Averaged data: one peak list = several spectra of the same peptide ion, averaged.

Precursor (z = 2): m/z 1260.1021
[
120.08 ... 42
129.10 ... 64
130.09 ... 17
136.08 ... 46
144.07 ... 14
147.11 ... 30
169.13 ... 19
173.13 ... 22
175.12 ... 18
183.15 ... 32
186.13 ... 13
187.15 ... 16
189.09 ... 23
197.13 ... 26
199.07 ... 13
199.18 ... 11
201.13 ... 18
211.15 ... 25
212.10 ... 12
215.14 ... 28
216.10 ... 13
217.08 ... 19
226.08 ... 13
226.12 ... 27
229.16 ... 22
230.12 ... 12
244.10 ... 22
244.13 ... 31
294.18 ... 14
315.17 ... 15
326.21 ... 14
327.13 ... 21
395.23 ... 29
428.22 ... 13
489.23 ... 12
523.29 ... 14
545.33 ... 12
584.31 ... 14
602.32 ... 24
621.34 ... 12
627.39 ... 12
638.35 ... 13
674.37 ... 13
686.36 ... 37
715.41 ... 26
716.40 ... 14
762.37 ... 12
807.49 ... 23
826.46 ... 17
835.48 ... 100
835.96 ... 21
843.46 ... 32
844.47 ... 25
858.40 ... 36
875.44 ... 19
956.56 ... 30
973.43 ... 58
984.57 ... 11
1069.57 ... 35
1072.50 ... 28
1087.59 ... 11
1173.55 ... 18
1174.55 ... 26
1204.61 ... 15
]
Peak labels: 147.11 y1 +K | 294.18 y2 +F | 395.23 y3 +T | 523.29 y4 +Q | 686.36 y5 +Y | 858.40 y7 +GD | 973.43 y8 +D | 1072.50 y9 +V | 1173.55 y10 +T | 217.08 b2 +DT | 489.23 b5 +SGK | 602.32 b6 +L | 715.41 b7 +I | 843.46 b8 +Q | 956.56 b9 +L | 129.10 y1-H2O | 130.09 y1-NH3 | 199.07 b2-H2O | 584.31 b6-H2O | 189.09 a2 | 120.08 imm F | 136.08 imm Y | 716.40 b7 isotope | 844.47 b8 isotope | 1174.55 y10 isotope
Shortlist:
- DTSGKLIQLM(+15.99)NETVDGDYQTFK	very high, 99%
Monoisotopic mass: 2518.1897 Da | Explained intensity: 47% | Cleavages seen: 15 of 21 | Protein: Pyruvate dehydrogenase E1 component (aceE, P0AFG8) | Order not shown by the fragments: D1-T2, S3-K5, M10-E12, G16-D17

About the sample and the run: Source species: Escherichia coli. The peptide ions were fragmented by HCD.